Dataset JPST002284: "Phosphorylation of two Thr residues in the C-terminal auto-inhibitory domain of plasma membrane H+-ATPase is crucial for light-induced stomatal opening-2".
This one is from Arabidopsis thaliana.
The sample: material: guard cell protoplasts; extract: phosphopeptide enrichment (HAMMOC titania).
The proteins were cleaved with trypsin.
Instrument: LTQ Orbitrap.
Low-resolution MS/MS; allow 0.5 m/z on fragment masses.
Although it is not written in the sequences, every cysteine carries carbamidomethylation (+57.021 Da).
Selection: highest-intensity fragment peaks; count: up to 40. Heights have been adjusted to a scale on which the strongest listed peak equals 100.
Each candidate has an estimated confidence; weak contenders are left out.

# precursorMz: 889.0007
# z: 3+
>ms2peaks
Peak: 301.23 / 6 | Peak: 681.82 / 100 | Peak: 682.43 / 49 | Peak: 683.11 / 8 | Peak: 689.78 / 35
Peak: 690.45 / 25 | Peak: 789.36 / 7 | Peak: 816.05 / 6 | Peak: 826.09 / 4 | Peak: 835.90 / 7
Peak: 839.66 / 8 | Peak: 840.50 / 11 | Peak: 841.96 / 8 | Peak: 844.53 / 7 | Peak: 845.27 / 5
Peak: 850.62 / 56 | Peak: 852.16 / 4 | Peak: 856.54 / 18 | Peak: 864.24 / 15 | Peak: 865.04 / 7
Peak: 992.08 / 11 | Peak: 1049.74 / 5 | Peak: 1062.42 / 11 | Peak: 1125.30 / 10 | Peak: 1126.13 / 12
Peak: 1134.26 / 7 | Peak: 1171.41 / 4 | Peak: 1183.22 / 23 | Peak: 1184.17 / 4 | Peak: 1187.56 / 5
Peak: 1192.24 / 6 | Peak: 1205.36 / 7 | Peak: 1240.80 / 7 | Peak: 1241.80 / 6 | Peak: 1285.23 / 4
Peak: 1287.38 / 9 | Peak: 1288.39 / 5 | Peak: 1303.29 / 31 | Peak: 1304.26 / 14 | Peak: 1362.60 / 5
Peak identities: y3+ 301.23, y12++ 681.82, b6+ 683.11, precursor-H3PO4+++ 856.54, b23+++ 864.24, y18++ 992.08, y19++ 1049.74, y22-H3PO4++ 1192.24, b12-H3PO4+ 1205.36, y22++ 1240.80, b12+ 1303.29, b12+ iso1 1304.26, y12+ 1362.60
Peptide candidates:
  LADTS[Phospho]DGEM[Oxidation]DGDPPYSHDHPMPQG	0.35
  LADT[Phospho]SDGEM[Oxidation]DGDPPYSHDHPMPQG	0.20
Measured neutral mass: 2663.980 Da